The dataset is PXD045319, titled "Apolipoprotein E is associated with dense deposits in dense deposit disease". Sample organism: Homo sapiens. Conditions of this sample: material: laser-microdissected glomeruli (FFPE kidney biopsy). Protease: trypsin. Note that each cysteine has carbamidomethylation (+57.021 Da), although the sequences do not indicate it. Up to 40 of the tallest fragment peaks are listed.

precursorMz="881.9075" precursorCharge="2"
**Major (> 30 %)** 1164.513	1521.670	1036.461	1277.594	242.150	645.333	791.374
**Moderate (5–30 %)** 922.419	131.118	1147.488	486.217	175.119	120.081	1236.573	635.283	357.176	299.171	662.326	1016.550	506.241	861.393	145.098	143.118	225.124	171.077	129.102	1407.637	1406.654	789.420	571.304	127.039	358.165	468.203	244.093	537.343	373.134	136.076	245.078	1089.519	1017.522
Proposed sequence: LQDEIQNMK[+27.9949]EEMAR (0.90)
PTMs: formylation on K9
Monoisotopic mass: 1761.8026 Da
Precursor mass error: -1.2 ppm
Intensity explained: 66%
Cleavages seen: 10 of 13
Stretches of unproven order: L1-Q2, E11-A13
Assigned peaks: 175.119: y1+ | 225.124: b2-NH3+ | 242.150: b2+ | 244.093: internal-QD | 245.078: internal-DE | 357.176: b3+ | 373.134: internal-QDE | 486.217: b4+ | 506.241: y4+ | 635.283: y5+ | 791.374: y6+ | 922.419: y7+ | 1036.461: y8+ | 1147.488: y9-NH3+ | 1164.513: y9+ | 1277.594: y10+ | 1406.654: y11+ | 1521.670: y12+